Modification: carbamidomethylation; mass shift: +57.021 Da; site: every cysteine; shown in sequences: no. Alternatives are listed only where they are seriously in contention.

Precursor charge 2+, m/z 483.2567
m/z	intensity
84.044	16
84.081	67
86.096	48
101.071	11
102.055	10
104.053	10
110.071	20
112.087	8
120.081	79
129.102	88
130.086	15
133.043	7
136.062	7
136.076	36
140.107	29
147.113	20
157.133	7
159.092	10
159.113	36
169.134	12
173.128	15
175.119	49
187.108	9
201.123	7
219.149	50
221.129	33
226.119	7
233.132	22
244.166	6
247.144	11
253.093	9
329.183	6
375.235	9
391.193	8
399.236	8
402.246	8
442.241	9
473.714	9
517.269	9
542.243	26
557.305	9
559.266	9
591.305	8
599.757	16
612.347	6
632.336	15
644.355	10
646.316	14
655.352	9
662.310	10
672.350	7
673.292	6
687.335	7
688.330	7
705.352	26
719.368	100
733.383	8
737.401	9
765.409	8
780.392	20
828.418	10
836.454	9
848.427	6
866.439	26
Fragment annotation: 175.119 [y1], 632.336 [y5], 719.368 [y6], 866.439 [y7], 247.144 [b2], 391.193 [b4], 848.427 [y7-H2O], 557.305 [b5-H2O], 219.149 [a2], 329.183 [int. SGK(+56.03)], 84.044 [imm(E-H2O)], 102.055 [imm(E)], 112.087 [imm(R-NH3)], 120.081 [imm(F)]
Proposed peptide: VFSGK(+56.03)SER
Estimated confidence: 90%
Other contenders: none found
Modifications: propionylation on K5
Chemical formula: C42H68N12O14
Precursor error: +1.1 ppm
Taxon: Homo sapiens
Stretches of unproven order: K5-E7

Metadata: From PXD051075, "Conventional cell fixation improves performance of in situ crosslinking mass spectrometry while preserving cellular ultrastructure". Species in the dataset: Escherichia coli and Homo sapiens. Conditions of this sample: strain: A549; material: cells; treatment: 4% formaldehyde fixation; dose: 1 mM labeling reagent; time: 30 min labeling; medium: Ham's F-12K with 10% FBS. Proteolytic enzyme: trypsin. Tandem mass spectra were obtained on Orbitrap Eclipse by means of HCD fragmentation.